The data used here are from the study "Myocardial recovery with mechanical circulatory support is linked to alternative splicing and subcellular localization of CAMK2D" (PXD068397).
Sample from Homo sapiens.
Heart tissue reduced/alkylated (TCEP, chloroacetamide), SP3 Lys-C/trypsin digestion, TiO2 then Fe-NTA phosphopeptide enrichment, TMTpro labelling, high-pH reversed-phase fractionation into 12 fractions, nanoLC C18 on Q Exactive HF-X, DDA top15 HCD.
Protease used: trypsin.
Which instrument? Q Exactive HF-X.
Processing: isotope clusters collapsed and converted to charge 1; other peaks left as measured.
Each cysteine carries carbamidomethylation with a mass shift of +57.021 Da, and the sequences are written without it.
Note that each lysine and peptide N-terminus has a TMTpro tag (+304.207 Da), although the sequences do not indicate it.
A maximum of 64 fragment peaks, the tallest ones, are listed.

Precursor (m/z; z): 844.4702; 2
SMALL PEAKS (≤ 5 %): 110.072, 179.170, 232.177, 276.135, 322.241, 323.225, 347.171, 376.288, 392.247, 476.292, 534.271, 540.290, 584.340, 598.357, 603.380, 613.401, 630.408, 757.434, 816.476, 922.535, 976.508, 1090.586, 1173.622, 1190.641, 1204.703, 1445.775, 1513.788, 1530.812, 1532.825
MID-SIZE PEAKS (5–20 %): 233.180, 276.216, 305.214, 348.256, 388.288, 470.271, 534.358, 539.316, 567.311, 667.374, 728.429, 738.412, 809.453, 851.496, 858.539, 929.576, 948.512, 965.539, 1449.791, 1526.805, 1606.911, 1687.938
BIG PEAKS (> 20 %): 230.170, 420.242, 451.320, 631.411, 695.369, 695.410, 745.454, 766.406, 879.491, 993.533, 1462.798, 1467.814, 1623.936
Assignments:
276.135: int(FQ)
305.214: intact tag
347.171: int(FQA)
392.247: a1
420.242: b1
451.320: y1
534.358: y2-CH4SO
539.316: a2
567.311: b2
598.357: y2
631.411: y3-CH4SO
667.374: a3
695.369: b3
695.410: y3
738.412: a4
745.454: y4-CH4SO
766.406: b4
809.453: y4
851.496: a5
858.539: y5-CH4SO
879.491: b5
922.535: y5
929.576: y6-CH4SO
965.539: a6
976.508: b6-NH3
993.533: b6
1090.586: b7
1173.622: b8-CH4SO
1204.703: y8-CH4SO
1687.938: precursor
Peptide candidates: {"DFQALNPM[Oxidation]K": "almost certain, 99%"}
Modified residues: oxidation on M8; Molecular formula: C63[13C]14H124N14[15N]4O21S; Calculated mass: 1686.9260 Da; Precursor mass error: -0.1 ppm; Share of listed intensity explained: 71%; Bonds covered: 8 of 8; From protein: Maleylacetoacetate isomerase (GSTZ1, O43708); Residues: 49-57